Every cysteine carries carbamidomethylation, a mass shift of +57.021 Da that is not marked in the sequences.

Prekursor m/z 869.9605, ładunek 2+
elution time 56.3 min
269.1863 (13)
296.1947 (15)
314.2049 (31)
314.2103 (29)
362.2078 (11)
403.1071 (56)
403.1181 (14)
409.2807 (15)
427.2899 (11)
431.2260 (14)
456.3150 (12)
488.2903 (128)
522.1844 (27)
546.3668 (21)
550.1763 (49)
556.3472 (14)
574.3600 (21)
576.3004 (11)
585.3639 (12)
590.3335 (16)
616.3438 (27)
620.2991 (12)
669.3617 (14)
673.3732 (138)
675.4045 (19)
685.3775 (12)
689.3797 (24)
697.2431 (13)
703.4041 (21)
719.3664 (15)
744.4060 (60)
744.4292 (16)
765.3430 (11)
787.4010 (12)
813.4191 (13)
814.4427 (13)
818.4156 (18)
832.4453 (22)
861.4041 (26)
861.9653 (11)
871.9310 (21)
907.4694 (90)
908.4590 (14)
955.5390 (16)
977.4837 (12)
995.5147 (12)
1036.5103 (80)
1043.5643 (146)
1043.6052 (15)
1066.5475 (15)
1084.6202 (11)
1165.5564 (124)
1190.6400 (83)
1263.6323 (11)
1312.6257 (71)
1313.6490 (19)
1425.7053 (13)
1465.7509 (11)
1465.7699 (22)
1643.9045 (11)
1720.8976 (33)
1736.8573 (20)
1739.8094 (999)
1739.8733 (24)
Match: VLTLFEEYAGQPLMK (99%)
PTMs: none | Theoretical neutral mass: 1737.9011 Da | Precursor neutral mass: 1737.906 Da
Fragment matches:
mz,ion
296.1947,b3-H2O
314.2049,b3
362.2078,internal-TLF
409.2807,b4-H2O
427.2899,b4
488.2903,y4
546.3668,a5
556.3472,b5-H2O
574.3600,b5
616.3438,y5
673.3732,y6
675.4045,a6
703.4041,b6
744.4060,y7
814.4427,b7-H2O
832.4453,b7
907.4694,y8
995.5147,b8
1036.5103,y9
1066.5475,b9
1165.5564,y10
1312.6257,y11
1425.7053,y12

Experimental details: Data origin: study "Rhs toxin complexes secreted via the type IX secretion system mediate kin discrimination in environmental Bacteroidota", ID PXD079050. The material is from Chryseobacterium nematophagum. Conditions of this sample: material: culture supernatant (secreted proteins); time: overnight culture; extract: TCA precipitation. The protein sample was treated with trypsin for digestion. Mass spectrometer: timsTOF HT.